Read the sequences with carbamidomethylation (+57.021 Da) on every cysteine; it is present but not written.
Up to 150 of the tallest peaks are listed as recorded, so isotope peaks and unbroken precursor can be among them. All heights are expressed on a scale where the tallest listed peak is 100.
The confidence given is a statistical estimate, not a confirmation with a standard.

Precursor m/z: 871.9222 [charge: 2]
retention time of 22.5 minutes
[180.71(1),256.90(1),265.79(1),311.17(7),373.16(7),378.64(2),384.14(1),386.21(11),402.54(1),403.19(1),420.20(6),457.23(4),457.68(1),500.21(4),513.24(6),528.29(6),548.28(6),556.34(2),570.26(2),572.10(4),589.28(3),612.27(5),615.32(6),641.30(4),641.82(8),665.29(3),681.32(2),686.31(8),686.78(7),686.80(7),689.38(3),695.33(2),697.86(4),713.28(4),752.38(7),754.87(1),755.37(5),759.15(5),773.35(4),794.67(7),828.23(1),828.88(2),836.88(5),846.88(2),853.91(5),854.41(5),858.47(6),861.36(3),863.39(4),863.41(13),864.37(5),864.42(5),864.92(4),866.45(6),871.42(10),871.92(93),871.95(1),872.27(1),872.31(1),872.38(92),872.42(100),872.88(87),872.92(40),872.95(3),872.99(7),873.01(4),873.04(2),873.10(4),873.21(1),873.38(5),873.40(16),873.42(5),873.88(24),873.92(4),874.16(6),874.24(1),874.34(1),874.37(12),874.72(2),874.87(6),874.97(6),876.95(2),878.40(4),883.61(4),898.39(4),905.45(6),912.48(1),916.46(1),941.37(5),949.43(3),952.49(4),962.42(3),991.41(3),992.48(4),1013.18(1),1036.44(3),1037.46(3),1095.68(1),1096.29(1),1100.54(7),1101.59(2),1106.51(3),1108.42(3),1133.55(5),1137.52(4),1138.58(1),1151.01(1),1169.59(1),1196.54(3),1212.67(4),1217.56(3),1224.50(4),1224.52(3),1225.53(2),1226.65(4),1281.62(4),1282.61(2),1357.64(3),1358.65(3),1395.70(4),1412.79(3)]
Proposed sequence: SFNLNTNSLHSAAPNR
Probability: 99%
Modified residues: none
Precursor error: -11.3 ppm
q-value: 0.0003
Fragment annotation:
871.92,precursor++
863.41,precursor-NH3++
386.21,y3
752.38,y7
528.29,y5
615.32,y6
952.49,y9
697.86,y13++
878.40,b8
773.35,b7-H2O
1281.62,y12
1358.65,b13 isotope
861.36,b8-NH3
1357.64,b13
1282.61,y12 isotope
754.87,y14++

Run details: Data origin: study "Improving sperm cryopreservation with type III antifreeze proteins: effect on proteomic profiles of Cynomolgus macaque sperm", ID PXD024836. Sample details: organism: Macaca fascicularis; material: sperm. The sample was digested using trypsin. Instrument for these spectra: timsTOF Pro.